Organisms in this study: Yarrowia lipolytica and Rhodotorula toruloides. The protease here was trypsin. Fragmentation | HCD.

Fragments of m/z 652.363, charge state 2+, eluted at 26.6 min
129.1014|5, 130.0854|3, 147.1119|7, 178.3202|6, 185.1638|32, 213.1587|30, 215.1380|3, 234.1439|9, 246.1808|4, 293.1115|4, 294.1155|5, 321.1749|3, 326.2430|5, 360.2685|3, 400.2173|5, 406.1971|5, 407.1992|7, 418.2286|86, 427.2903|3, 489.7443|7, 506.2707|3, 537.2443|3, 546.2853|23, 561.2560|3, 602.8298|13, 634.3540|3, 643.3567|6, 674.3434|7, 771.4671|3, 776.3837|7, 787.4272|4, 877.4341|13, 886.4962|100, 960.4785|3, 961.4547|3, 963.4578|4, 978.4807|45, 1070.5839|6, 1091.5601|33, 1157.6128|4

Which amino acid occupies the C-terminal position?
That is lysine (K).

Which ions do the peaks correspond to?
y1 +K = 147.1119, y2 +S = 234.1439, y3 +S = 321.1749, y4 +P = 418.2286, y7 +SRD = 776.3837, y8 +T = 877.4341, y9 +T = 978.4807, y9^2 = 489.7443, y10 +I = 1091.5601, y10^2 = 546.2853, y11^2 +L = 602.8298, b2 +VL = 213.1587, b3 +I = 326.2430, b4 +T = 427.2903, b7 +TSR = 771.4671, b8 +D = 886.4962, b10 +PS = 1070.5839, b11 +S = 1157.6128, y1-18 = 129.1014, y1-17 = 130.0854, y4-18 = 400.2173, y9-18 = 960.4785, y9-17 = 961.4547, a2 = 185.1638, p-18^2 = 643.3567, IT internal = 215.1380

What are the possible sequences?
- VLITTSRDPSSK | 99%

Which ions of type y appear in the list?
y1, y2, y3, y4, y7, y8, y9, y10 and y11.